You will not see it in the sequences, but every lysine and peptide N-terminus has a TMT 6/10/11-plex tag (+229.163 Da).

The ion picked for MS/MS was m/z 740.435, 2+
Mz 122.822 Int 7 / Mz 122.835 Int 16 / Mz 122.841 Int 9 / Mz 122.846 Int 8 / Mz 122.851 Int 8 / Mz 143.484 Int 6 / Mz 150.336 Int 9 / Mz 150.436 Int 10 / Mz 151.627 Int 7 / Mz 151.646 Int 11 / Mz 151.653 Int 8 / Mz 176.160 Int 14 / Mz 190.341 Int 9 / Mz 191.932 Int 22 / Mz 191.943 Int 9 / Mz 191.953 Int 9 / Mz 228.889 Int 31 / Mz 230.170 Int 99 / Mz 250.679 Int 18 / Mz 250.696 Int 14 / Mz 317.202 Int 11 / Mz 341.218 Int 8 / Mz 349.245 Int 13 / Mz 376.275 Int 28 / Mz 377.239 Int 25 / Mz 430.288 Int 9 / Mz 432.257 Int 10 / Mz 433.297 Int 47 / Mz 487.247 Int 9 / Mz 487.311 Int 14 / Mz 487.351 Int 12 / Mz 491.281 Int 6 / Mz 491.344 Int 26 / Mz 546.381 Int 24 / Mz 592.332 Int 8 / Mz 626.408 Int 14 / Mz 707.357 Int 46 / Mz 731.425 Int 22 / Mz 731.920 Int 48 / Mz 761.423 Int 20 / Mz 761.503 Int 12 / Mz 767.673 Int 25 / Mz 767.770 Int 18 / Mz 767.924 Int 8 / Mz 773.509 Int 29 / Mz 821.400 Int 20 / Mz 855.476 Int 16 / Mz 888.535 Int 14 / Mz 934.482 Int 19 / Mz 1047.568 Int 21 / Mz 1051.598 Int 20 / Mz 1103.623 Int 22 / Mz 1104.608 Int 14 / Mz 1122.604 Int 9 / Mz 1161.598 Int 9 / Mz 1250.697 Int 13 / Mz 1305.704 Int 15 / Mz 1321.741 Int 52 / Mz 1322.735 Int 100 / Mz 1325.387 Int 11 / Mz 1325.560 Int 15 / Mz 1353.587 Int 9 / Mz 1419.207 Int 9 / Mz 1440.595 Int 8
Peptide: FNTDNLIGK
Probability: 99%
Matched intensity: 41%
Measured neutral mass: 1478.855 Da
Labelled peaks: 230.170 whole tag | 341.218 int(NLI) | 349.245 a1 | 376.275 y1 | 377.239 b1 | 433.297 y2 | 491.281 b2 | 546.381 y3 | 592.332 b3 | 707.357 b4 | 731.425 p-H2O++ | 731.920 p-NH3++ | 773.509 y5 | 821.400 b5 | 888.535 y6 | 934.482 b6 | 1047.568 b7 | 1103.623 y8

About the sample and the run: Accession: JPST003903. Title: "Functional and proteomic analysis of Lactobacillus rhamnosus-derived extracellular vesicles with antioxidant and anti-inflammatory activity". Sampled organism(s): Lacticaseibacillus rhamnosus. Sample details: strain: BS-Pro-8 (KCTC 15876BP); material: bacterial vesicles (extracellular vesicles and cell-derived vesicles, pooled); method: TMT 6-plex, nano-LC C18, Orbitrap Exploris 480; tmt channels: extracellular vesicles and cell-derived vesicles. Proteins were proteolysed with trypsin. Dissociation method: HCD.